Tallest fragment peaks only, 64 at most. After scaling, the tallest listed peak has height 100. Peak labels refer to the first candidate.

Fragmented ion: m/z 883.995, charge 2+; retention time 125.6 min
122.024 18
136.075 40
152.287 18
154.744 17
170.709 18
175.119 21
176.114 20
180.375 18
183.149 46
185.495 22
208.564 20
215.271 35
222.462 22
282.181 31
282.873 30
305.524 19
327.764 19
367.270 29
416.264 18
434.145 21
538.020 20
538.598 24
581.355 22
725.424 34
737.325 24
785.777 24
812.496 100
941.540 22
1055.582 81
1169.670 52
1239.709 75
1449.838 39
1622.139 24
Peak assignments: 175.119: y1 | 416.264: y3 | 812.496: y7 | 941.540: y8 | 1055.582: y9 | 1239.709: y11 | 1449.838: y13 | 725.424: y13 2+ | 282.181: internal PIA
Leading candidate: VSMPIALNEPVSLLQR
Reliability: 0.90
Also possible: none
Molecular formula: C78H135N21O23S
Calculated monoisotopic mass: 1765.9760 Da
Taxon: Sparus aurata
Order taken from the database: V1-M3, P4-I5, A6-L7, P10-L13, L14-Q15

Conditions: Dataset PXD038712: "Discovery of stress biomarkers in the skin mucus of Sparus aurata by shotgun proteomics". The material is from Sparus aurata. Conditions of this sample: material: skin mucus; treatment: hypoxia. The protein sample was treated with trypsin for digestion. The instrument in this experiment was Q Exactive.